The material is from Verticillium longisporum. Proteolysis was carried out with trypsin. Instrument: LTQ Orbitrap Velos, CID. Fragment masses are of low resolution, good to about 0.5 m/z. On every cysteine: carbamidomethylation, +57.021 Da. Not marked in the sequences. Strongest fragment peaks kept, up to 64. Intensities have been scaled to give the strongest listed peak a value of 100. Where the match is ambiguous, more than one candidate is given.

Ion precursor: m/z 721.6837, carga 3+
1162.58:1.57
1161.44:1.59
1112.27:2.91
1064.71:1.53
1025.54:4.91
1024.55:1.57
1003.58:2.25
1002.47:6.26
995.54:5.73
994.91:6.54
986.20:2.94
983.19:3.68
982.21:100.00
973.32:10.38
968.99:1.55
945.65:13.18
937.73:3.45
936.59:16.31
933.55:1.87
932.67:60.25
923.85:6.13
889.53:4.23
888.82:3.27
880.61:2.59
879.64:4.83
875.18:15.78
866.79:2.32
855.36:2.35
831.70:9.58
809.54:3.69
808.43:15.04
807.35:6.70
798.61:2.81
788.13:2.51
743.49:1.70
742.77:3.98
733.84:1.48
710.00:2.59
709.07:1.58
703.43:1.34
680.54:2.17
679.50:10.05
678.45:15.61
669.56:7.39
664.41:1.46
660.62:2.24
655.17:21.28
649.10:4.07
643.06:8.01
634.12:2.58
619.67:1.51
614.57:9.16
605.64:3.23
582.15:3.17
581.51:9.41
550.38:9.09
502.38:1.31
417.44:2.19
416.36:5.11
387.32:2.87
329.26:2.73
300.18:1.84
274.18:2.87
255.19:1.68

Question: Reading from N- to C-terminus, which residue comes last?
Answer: Arginine [R].

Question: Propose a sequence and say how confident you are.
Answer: SLVDSSEHFPQGAEEYLVR, probability 0.99

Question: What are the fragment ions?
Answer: 274.18 -> y(2), 387.32 -> y(3), 808.43 -> y(6), 879.64 -> y(7), 936.59 -> y(8), 581.51 -> y(10)(2+), 788.13 -> y(13)(2+), 831.70 -> y(14)(2+), 875.18 -> y(15)(2+), 932.67 -> y(16)(2+), 982.21 -> y(17)(2+), 855.36 -> b(8), 1002.47 -> b(9), 614.57 -> b(11)(2+), 643.06 -> b(12)(2+), 678.45 -> b(13)(2+), 807.35 -> b(15)(2+), 945.65 -> b(17)(2+), 973.32 -> y(17)-H2O(2+), 550.38 -> y(4) or b(10)(2+), 655.17 -> y(11)(2+) or y(17)(3+), 809.54 -> y(6) iso1, 880.61 -> y(7) iso1, 937.73 -> y(8) iso1, 1003.58 -> b(9) iso1

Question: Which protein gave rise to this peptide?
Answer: glucan endo-1,6-beta-glucosidase (BN1708_000810, A0A0G4M8L0), residues 126 to 144; number of other genes with the same peptide: 2.

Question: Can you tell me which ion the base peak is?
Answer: The signal at m/z 982.21 corresponds to y(17)(2+), namely the last 17 residues (VDSSEHFPQGAEEYLVR), charge 2+.

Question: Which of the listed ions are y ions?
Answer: y2, y3, y6, y7, y8, y10, y13, y14, y15, y16 and y17.